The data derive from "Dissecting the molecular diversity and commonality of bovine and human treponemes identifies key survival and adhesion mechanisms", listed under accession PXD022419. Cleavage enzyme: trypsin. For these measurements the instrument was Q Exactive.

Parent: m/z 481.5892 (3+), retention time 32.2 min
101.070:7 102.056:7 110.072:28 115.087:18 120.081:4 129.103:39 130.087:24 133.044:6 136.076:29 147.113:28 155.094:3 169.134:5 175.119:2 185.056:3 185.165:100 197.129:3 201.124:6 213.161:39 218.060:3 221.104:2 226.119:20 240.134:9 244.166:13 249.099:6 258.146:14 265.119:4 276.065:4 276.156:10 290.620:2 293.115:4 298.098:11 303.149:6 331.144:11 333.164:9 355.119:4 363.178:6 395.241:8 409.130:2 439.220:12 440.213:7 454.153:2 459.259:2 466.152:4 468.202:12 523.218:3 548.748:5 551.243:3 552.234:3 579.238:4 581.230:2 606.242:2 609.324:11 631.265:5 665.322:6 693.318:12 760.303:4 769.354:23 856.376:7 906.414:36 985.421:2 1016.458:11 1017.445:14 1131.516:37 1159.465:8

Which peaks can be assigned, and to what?
imm Q (101.070), imm E (102.056), imm H (110.072), y1-H2O (129.103), y1-NH3 (130.087), imm C(cam) (133.044), imm Y (136.076), y1 (147.113), int(VP-CO) (169.134), a2 (185.165), int(VP) (197.129), b2 (213.161), int(C(+57.02)G) (218.060), int(PQ) (226.119), y2-H2O (258.146), int(YE-CO) (265.119), y2 (276.156), int(YE) (293.115), int(HC(+57.02)) (298.098), int(C(+57.02)GI) (331.144), int(HC(+57.02)G) (355.119), int(PQH) (363.178), y3 (439.220), int(HC(+57.02)GI) (468.202), y5 (609.324), int(PQHC(+57.02)GI) (693.318), y6 (769.354), y7 (906.414), y8-H2O (1016.458), y8-NH3 (1017.445), y9 (1131.516)

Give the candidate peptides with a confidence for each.
VIVPQHC(+57.02)GIYEK
Confidence in the match: 99%
Alternatives: none